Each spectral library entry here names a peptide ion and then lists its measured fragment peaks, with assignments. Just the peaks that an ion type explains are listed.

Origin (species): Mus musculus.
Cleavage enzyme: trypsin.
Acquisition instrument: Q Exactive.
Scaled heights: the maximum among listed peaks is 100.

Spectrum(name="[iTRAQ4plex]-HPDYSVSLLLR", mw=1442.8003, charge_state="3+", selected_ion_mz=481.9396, ms2=[(110.0710, 21, "immonium H"), (136.0760, 48, "immonium Y"), (145.1080, 26, "tag ion"), (158.0920, 9, "y1-NH3"), (173.1280, 21, "internal-SL-CO"), (175.1190, 48, "y1"), (201.1230, 16, "internal-SL"), (213.0870, 13, "internal-PD"), (247.6280, 23, "b3 2+"), (271.1760, 16, "y2-NH3"), (282.1680, 39, "b1"), (288.2030, 15, "y2"), (314.2070, 13, "internal-SLL"), (363.6700, 16, "b5-H2O 2+"), (384.2610, 9, "y3-NH3"), (401.2870, 38, "y3"), (494.2480, 32, "b3"), (514.3710, 27, "y4"), (601.4030, 100, "y5"), (657.3120, 10, "b4"), (700.4710, 22, "y6"), (726.3340, 26, "b5-H2O"), (787.5040, 11, "y7")])
Confidence in the match: 99%

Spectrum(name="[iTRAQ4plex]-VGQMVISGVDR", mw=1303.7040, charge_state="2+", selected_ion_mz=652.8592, ms2=[(145.1080, 41, "tag ion"), (158.0920, 7, "y1-NH3"), (175.1190, 71, "y1"), (186.0870, 5, "internal-GQ"), (216.1820, 16, "a1"), (244.1770, 13, "b1"), (273.1190, 13, "y2-NH3"), (317.1280, 9, "internal-GQM"), (359.1550, 4, "internal-SGVD"), (401.2630, 17, "a3"), (416.1960, 10, "internal-GQMV"), (429.2580, 47, "b3"), (446.2360, 8, "y4"), (516.2410, 7, "y5-NH3"), (532.3040, 12, "a4"), (533.2680, 21, "y5"), (560.2990, 37, "b4"), (631.3730, 7, "a5"), (644.3490, 7, "parent-NH3 2+"), (646.3520, 26, "y6"), (659.3680, 30, "b5"), (745.4210, 32, "y7"), (772.4560, 7, "b6"), (876.4610, 35, "y8"), (987.4940, 7, "y9-NH3"), (1004.5190, 9, "y9"), (1043.5300, 4, "y10-H2O"), (1044.5150, 8, "y10-NH3"), (1061.5410, 100, "y10")])
Confidence in the match: 99%

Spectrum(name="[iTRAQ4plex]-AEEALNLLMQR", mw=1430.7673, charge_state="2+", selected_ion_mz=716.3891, ms2=[(145.1080, 42, "tag ion"), (158.0920, 14, "y1-NH3"), (175.1190, 100, "y1"), (188.1510, 32, "a1"), (216.1460, 37, "b1"), (228.1340, 13, "internal-LN"), (260.1060, 11, "internal-MQ"), (286.1510, 24, "y2-NH3"), (303.1770, 19, "y2"), (317.1940, 20, "a2"), (341.2180, 19, "internal-LNL"), (345.1880, 36, "b2"), (417.1910, 22, "y3-NH3"), (434.2180, 20, "y3"), (446.2370, 16, "a3"), (474.2320, 79, "b3"), (545.2690, 86, "b4"), (547.3030, 18, "y4"), (658.3540, 30, "b5"), (660.3860, 22, "y5"), (757.4000, 12, "y6-NH3"), (772.3960, 63, "b6"), (774.4290, 48, "y6"), (885.4810, 33, "b7"), (887.5140, 47, "y7"), (958.5510, 80, "y8"), (1087.5920, 57, "y9"), (1198.6219, 11, "y10-H2O"), (1216.6340, 76, "y10")])
Confidence in the match: 99%

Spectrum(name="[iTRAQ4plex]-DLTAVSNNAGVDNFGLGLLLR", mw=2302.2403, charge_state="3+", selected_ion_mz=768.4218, ms2=[(120.0810, 16, "immonium F"), (175.1190, 33, "y1"), (202.0820, 10, "internal-SN"), (260.1360, 15, "b1"), (271.1760, 8, "y2-NH3"), (284.1970, 8, "internal-LGL"), (288.2030, 10, "y2"), (316.1250, 7, "internal-SNN"), (373.2200, 13, "b2"), (401.2870, 13, "y3"), (456.2570, 26, "b3-H2O"), (474.2680, 27, "b3"), (527.2950, 35, "b4-H2O"), (545.3050, 100, "b4"), (571.3920, 39, "y5"), (616.3780, 9, "a5"), (644.3740, 63, "b5"), (684.4770, 13, "y6"), (713.3960, 18, "b6-H2O"), (731.4070, 16, "b6"), (741.4980, 62, "y7"), (827.4390, 11, "b7-H2O"), (845.4500, 13, "b7"), (888.5670, 25, "y8"), (959.4900, 10, "b8"), (1002.6100, 35, "y9"), (1030.5310, 7, "b9"), (1087.5500, 8, "b10"), (1100.6121, 13, "y10-NH3"), (1117.6360, 54, "y10"), (1216.7061, 9, "y11"), (1256.7040, 7, "y12-NH3"), (1273.7271, 35, "y12")])
Confidence in the match: 99%

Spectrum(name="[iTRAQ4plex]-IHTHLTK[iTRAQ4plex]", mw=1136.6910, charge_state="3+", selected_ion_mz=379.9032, ms2=[(110.0710, 100, "immonium H"), (145.1080, 43, "tag ion"), (230.1980, 12, "a1"), (258.1930, 21, "b1"), (291.2150, 66, "y1"), (374.2530, 6, "y2-H2O"), (392.2630, 63, "y2"), (395.2530, 7, "b2"), (478.2900, 12, "b3-H2O"), (505.3470, 24, "y3")])
Confidence in the match: 99%